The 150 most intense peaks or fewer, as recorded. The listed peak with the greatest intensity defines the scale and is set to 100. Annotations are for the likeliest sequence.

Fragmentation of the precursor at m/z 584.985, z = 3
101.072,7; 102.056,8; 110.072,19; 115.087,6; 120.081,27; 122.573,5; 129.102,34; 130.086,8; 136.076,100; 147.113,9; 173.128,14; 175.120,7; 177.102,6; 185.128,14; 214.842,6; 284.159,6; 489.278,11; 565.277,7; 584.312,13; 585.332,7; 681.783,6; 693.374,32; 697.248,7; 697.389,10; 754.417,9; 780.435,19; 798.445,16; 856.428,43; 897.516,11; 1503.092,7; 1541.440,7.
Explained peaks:
  147.11 y1+ +K
  489.28 y4+ +GER
  693.37 y6+ +GF
  856.43 y7+ +Y
  798.45 b7+
  897.52 b8+ +V
  129.10 y1-H2O+
  130.09 y1-NH3+
  780.44 b7-H2O+
  101.07 Q immonium
  102.06 E immonium
  120.08 F immonium
  136.08 Y immonium
First choice: IREQGLTVYGFGERK (90%)
Chemical formula: C78H125N23O23
Explained intensity: 68%
Bonds covered: 5 of 14
Order taken from the database: I1-T7, G10-F11, G12-R14

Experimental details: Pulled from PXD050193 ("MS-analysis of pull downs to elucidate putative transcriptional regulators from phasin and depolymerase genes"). Species: Cupriavidus necator H16. Recorded for this sample: strain: Re2058/pCB113 (derived from H16); material: promoter pull-down eluate from crude protein extract; medium: mineral salts medium with canola oil and urea; treatment: promoter DNA pull-down. Proteins were proteolysed with trypsin. MS/MS acquired on Q Exactive HF. Fragment peaks have been charge-reduced to 1+ wherever their charge could be determined.